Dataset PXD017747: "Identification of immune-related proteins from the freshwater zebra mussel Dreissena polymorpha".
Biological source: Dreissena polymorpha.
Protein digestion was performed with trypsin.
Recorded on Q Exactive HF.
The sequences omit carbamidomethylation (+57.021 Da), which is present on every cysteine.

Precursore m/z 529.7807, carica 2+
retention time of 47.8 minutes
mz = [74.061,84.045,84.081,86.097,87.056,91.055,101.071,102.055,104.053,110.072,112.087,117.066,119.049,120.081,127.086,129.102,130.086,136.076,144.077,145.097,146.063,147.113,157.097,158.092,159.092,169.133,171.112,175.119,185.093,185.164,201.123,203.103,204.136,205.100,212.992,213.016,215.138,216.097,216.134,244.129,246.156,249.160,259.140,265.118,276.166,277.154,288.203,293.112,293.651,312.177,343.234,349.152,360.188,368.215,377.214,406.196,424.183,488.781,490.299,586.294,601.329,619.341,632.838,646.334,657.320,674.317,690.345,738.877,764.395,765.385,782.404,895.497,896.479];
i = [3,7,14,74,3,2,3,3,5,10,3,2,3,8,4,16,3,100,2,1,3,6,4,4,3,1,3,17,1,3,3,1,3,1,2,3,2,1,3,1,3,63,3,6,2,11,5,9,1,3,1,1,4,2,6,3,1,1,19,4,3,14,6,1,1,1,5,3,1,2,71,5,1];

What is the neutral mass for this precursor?
Computed: 1057.547 Da. Method: (m/z − 1.00728) × 2.

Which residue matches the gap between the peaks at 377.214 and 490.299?
Delta = 113.085; match: leucine or isoleucine (L/I) (residue mass 113.084).

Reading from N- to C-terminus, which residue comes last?
The residue is arginine (R).

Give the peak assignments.
y(1) +R 175.12; y(2) +T 276.17; y(3) +T 377.21; y(4) +I 490.30; y(5) +E 619.34; y(6) +Y 782.40; b(2) +YI 277.15; y(1)-NH3 158.09; y(3)-NH3 360.19; y(5)-H2O 601.33; y(6)-H2O 764.40; b(6)-H2O 765.39; a(2) 249.16; int(TT-H2O) 185.09; int(TT) 203.10; int(IT) 215.14; int(YE-CO) 265.12; int(YE) 293.11; int(IYE) 406.20; imm T 74.06; imm E-H2O 84.05; imm L/I 86.10; imm E 102.06; imm R-NH3 112.09; imm Y 136.08

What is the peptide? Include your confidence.
YIYEITTR (near certain, 99%)

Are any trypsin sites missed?
Missed sites: 0.